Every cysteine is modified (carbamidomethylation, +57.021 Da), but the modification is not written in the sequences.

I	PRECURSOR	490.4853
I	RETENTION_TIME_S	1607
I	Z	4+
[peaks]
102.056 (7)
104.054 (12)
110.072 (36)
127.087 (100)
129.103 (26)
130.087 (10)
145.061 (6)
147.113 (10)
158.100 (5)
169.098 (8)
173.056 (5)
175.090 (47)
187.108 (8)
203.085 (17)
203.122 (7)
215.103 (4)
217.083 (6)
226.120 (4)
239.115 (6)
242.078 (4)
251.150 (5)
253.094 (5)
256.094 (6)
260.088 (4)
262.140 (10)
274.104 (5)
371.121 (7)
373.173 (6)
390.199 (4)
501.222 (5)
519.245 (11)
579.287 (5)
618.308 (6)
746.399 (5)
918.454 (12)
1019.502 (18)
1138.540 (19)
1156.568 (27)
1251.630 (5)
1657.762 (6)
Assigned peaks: a2+ at 175.09; imm H at 110.07; y10+ at 1156.57; y1-H2O+ at 129.10; y10-H2O+ at 1138.54; y9+ at 1019.50; b2+ at 203.09; y8+ at 918.45; imm M at 104.05; y4+ at 519.25; y1+ at 147.11; y1-NH3+ at 130.09; y2+ at 262.14; int VD-CO at 187.11; imm E at 102.06; int GSE-H2O at 256.09; int GS at 145.06; y15+ at 1657.76; int HT at 239.12; y5+ at 618.31; int SE at 217.08; y3-NH3+ at 373.17; int DG at 173.06; y6+ at 746.40; int IH at 251.15; int GSE at 274.10; y11-H2O+ at 1251.63; int VD at 215.10; int DGS-H2O at 242.08; int DGS at 260.09; y3+ at 390.20
Proposed peptides:
1) AMVDGSEIHTGDKVEQDK - near certain
PTMs: none; Theoretical neutral mass: 1957.9051 Da; Share of listed intensity explained: 70%; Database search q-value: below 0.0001; Protein match: BIG2 domain-containing protein (HMPREF9195_01118, A0AA87TEW6); Location: 321-338; Precursor neutral mass: 1957.912 Da; Residues whose order the peaks leave open: A1-M2, D4-I8, G11-D12

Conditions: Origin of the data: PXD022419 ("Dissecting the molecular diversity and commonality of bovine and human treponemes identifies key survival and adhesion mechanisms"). Conditions of this sample: material: cell pellet. The proteins underwent trypsin digestion. MS/MS acquired on Q Exactive.